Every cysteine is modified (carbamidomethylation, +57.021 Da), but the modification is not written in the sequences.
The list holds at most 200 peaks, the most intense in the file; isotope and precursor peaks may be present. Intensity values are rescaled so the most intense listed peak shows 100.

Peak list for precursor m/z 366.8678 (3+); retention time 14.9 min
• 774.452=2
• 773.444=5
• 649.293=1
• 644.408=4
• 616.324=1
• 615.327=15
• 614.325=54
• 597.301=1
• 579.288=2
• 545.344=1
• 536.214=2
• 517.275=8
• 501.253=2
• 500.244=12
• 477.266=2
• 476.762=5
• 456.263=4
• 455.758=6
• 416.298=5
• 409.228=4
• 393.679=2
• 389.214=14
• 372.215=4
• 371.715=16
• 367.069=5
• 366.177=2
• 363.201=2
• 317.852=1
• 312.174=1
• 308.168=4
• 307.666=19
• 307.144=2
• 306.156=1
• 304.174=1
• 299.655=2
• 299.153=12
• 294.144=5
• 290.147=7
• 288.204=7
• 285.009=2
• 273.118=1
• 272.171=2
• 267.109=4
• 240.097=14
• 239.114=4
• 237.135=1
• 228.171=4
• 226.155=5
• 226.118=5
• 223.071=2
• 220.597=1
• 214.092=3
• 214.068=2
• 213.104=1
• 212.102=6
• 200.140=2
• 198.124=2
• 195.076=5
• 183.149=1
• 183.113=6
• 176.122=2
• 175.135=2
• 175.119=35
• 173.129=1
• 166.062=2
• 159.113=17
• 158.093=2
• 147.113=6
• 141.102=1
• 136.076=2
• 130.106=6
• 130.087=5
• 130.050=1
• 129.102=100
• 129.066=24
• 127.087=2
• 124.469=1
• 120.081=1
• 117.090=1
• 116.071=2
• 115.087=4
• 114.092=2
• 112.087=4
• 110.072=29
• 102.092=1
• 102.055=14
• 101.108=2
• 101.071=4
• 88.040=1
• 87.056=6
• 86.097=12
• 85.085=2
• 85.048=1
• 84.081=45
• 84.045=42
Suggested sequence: EQVKPQVDR (high)
Theoretical neutral mass: 1097.5829 Da
Backbone bonds with an ion: 6 of 8
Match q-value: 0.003
Protein: Adenosylhomocysteinase (DPMN_193102, A0A9D3Y3L3)
Neutral mass: 1097.582 Da
Residues the ladder does not order: E1-V3
Ions assigned:
| m/z | ion |
|---|---|
| 84.05 | imm(E-H2O) |
| 84.08 | imm(K-NH3) |
| 85.05 | imm(E-H2O)+i |
| 85.09 | imm(K-NH3)+i |
| 88.04 | imm(D) |
| 101.07 | imm(Q) |
| 101.11 | imm(K) |
| 102.06 | a1 |
| 112.09 | imm(R-NH3) |
| 158.09 | y1-NH3 |
| 175.12 | y1 |
| 176.12 | y1+i |
| 240.10 | b2-H2O |
| 273.12 | y2-NH3 |
| 290.15 | y2 |
| 299.15 | y5-NH3(2+) |
| 299.66 | y5-NH3(2+)+i |
| 307.67 | y5(2+) |
| 308.17 | y5(2+)+i |
| 363.20 | y6-NH3(2+) |
| 371.72 | y6(2+) |
| 372.22 | y6(2+)+i |
| 389.21 | y3 |
| 476.76 | y8-NH3(2+) |
| 477.27 | y8-NH3(2+)+i |
| 500.24 | y4-NH3 |
| 501.25 | y4-NH3+i |
| 517.28 | y4 |
| 597.30 | y5-NH3 |
| 614.33 | y5 |
| 615.33 | y5+i |

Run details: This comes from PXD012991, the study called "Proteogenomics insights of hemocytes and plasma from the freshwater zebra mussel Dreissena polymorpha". The sample material stems from Dreissena polymorpha. Proteolytic enzyme: trypsin. Spectra from Q Exactive.